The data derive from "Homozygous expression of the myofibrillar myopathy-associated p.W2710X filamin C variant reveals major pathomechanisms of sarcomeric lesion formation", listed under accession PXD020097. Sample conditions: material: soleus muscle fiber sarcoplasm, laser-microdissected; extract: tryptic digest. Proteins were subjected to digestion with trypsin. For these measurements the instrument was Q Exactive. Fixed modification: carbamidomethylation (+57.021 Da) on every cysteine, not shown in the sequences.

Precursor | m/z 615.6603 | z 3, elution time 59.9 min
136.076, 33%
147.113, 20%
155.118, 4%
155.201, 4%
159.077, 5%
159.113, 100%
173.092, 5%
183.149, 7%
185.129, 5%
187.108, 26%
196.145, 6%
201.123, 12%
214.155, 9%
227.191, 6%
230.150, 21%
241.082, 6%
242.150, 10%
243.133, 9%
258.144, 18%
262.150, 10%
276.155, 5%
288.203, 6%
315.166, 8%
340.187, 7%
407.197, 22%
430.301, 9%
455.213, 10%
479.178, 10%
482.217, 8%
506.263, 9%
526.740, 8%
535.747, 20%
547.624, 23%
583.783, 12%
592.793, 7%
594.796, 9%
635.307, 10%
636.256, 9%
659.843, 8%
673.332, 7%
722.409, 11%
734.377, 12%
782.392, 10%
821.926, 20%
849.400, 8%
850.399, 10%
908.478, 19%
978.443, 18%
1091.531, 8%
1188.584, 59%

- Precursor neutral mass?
  1843.959 Da, the result of (m/z minus 1.00728) times 3.

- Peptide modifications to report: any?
  The answer is no.

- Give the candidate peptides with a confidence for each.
  SVQITKPLEDVEVMEK
Reliability: 99%

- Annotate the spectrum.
  147.113 -> y1, 276.155 -> y2, 407.197 -> y3, 506.263 -> y4, 635.307 -> y5, 734.377 -> y6, 849.400 -> y7, 978.443 -> y8, 1091.531 -> y9, 1188.584 -> y10, 594.796 -> y10(2+), 187.108 -> b2, 315.166 -> b3, 258.144 -> y2-18, 159.113 -> a2, 214.155 -> internal QI-28, 230.150 -> internal TK, 242.150 -> internal QI, 243.133 -> internal LE, 340.187 -> internal PLE, 455.213 -> internal PLED